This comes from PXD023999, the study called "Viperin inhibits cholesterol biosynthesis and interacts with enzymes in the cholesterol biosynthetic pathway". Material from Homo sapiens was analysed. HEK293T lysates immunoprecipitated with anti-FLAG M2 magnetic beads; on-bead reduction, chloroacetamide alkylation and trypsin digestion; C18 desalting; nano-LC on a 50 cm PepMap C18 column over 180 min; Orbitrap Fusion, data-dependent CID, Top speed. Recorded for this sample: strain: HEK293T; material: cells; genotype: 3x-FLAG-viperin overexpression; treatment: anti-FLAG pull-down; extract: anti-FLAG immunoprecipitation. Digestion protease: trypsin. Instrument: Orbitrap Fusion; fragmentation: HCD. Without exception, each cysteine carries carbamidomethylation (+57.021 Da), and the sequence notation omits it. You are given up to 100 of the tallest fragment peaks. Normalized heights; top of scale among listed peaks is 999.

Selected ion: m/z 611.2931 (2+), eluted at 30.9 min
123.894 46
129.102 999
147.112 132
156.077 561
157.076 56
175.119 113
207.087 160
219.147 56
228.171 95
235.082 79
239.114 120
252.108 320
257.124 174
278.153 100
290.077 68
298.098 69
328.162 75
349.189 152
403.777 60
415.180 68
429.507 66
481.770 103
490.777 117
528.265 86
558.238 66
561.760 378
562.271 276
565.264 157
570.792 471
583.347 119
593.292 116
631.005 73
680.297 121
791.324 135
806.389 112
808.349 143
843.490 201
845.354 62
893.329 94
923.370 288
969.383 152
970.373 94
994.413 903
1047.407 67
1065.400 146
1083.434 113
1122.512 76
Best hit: VKADQDSEAMK
ID confidence: high
Alternatives: none
Mods: none
Formula: C49H84N14O20S
Calculated mass: 1220.5707 Da
Cleavages seen: 9 of 10
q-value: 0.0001
Organism: Homo sapiens
Observed mass: 1220.572 Da
Stretches of unproven order: S7-E8
Labelled peaks:
  147.112 y1
  278.153 y2
  349.189 y3
  565.264 y5
  680.297 y6
  808.349 y7
  923.370 y8
  994.413 y9
  1122.512 y10
  561.760 y10++
  228.171 b2
  129.102 y1-H2O
  791.324 y7-NH3